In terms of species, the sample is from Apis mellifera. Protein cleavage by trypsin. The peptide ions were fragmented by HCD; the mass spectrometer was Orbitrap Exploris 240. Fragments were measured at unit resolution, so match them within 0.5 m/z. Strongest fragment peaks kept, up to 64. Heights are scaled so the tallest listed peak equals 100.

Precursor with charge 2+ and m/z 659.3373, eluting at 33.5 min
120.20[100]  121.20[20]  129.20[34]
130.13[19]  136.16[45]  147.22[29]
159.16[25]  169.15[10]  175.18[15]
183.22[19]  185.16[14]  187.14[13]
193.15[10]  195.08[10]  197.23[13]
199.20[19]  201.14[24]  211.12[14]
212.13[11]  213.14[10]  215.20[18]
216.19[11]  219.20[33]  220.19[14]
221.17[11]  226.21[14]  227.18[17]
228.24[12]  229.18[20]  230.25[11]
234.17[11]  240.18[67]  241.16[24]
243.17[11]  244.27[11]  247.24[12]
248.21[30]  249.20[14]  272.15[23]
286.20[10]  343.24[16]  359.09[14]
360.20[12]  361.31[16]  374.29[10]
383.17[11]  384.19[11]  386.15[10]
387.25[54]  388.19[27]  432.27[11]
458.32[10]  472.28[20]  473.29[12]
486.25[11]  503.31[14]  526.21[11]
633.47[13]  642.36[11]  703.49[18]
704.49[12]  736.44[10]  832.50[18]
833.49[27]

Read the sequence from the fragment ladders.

Precursor m/z 659.3373, charge 2+, neutral mass 1316.660 Da.

The y-ion series, read from the C-terminus, with a start of 19.018 (water plus a proton):
y1 147.22: +128.20 = K/Q
y2 248.21: +100.99 = T
y3 361.31: +113.10 = L/I
y4 432.27: +70.96 = A
y5 503.31: +71.04 = A
y7 703.49: +200.18 = a gap consistent with A + E, or C + P, or L/I + S, or T + V
y8 832.50: +129.01 = E
From the last y ion to the whole peptide (MH+): 485.17 = a gap, left open

b series, read from the N-terminus, beginning at a proton (1.007):
b? 240.18: +239.17 = a gap, left open
b? 387.25: +147.07 = F
b? 486.25: +99.00 = V

The steps fix <gap 239.17>FVE<gap 200.18>AALT(K/Q), where a mass stands for residues that they leave open. L stands for leucine or isoleucine, which have the same mass.

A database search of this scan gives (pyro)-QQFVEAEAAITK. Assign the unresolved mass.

- (pyro)-QQ: calculated 239.091, observed 239.17
- AE: calculated 200.080, observed 200.18
Total: 1316.661 Da calculated, 1316.660 Da from the precursor.

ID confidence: 99%
Fragment annotation:
120.20: imm F
129.20: y1-H2O
147.22: y1
240.18: b2
248.21: y2
361.31: y3
387.25: b3
432.27: y4
458.32: a4
486.25: b4
503.31: y5
703.49: y7
832.50: y8